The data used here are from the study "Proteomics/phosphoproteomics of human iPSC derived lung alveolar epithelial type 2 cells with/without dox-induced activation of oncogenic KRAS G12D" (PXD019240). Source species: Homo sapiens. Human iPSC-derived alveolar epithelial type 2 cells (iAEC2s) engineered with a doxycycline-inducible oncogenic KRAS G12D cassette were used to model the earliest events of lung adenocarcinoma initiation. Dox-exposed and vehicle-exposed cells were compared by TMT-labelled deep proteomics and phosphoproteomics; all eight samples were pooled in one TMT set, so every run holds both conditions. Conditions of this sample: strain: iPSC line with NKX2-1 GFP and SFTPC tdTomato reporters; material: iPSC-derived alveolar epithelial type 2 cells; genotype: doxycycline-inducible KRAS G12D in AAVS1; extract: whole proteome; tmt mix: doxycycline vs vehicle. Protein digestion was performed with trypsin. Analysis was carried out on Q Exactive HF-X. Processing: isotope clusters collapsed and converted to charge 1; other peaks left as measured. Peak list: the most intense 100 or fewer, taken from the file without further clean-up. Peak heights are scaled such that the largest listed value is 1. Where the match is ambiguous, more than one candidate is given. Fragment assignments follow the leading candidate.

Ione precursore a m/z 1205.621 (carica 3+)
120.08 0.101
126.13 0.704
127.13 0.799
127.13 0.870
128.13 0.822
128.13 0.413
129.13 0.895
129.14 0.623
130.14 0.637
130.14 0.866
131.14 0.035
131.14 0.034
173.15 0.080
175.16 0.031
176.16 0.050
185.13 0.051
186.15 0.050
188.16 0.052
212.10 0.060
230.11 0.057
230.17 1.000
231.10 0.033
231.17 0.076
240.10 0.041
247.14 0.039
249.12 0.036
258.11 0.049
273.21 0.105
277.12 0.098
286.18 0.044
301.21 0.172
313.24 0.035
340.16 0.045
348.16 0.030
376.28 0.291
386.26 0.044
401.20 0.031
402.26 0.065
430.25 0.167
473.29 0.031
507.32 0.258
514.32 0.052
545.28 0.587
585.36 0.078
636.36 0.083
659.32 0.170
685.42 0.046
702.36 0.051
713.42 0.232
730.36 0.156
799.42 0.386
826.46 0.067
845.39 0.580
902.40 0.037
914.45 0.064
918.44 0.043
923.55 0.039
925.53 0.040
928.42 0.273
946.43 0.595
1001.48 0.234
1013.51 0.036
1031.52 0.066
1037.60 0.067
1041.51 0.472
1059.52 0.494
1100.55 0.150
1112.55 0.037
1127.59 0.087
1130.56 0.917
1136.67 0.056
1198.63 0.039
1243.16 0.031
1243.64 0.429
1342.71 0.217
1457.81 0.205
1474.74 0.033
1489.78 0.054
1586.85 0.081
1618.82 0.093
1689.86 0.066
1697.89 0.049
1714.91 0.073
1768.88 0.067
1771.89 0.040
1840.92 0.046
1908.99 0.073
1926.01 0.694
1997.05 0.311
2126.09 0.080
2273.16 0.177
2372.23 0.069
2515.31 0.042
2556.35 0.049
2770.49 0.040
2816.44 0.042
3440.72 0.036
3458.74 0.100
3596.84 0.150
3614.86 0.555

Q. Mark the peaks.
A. 376.28 is y1 | 507.32 is y2 | 636.36 is y3 | 799.42 is y4 | 914.45 is y5 | 1001.48 is y6 | 1100.55 is y7 | 1457.81 is y8 | 1586.85 is y9 | 1714.91 is y10 | 1926.01 is y12 | 1997.05 is y13 | 2126.09 is y14 | 2273.16 is y15 | 2372.23 is y16 | 1243.16 is y17^2 | 2556.35 is y18 | 2770.49 is y20 | 301.21 is b1 | 430.25 is b2 | 545.28 is b3 | 659.32 is b4 | 730.36 is b5 | 845.39 is b6 | 946.43 is b7 | 1059.52 is b8 | 1130.56 is b9 | 1243.64 is b10 | 1342.71 is b11 | 1489.78 is b12 | 1618.82 is b13 | 1689.86 is b14 | 2515.31 is b19 | 2816.44 is b22 | 1697.89 is y10-17 | 1908.99 is y12-17 | 928.42 is b7-18 | 1041.51 is b8-18 | 1112.55 is b9-18 | 273.21 is a1 | 402.26 is a2 | 702.36 is a5 | 918.44 is a7 | 1031.52 is a8 | 3614.86 is p | 185.13 is internal-LA | 212.10 is internal-PN | 230.11 is internal-QE-28 | 240.10 is internal-QE-18 | 247.14 is internal-VF | 249.12 is internal-FE-28 | 258.11 is internal-QE | 277.12 is internal-FE | 286.18 is internal-TLA | 340.16 is internal-PNQ | 348.16 is internal-FEA | 401.20 is internal-ADTL | 826.46 is internal-PNQEK(+229.16) | 925.53 is internal-PNQEK(+229.16)V | 120.08 is Imm-F | 230.17 is cleaved tag | 126.13 is reporter ion | 127.13 is reporter ion | 127.13 is reporter ion | 128.13 is reporter ion | 128.13 is reporter ion | 129.13 is reporter ion | 129.14 is reporter ion | 130.14 is reporter ion | 130.14 is reporter ion | 131.14 is reporter ion | 131.14 is reporter ion | 231.17 is cleaved tag isotope

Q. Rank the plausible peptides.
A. (+229.16)-AEDNADTLALVFEAPNQEK(+229.16)VSDYEMK(+229.16) (near certain)

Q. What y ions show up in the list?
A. y1, y2, y3, y4, y5, y6, y7, y8, y9, y10, y12, y13, y14, y15, y16, y17, y18 and y20.

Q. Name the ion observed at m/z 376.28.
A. m/z 376.28 is y1: the last residue (K), charge 1+.

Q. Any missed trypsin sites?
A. Yes; the enzyme missed 1, after K19.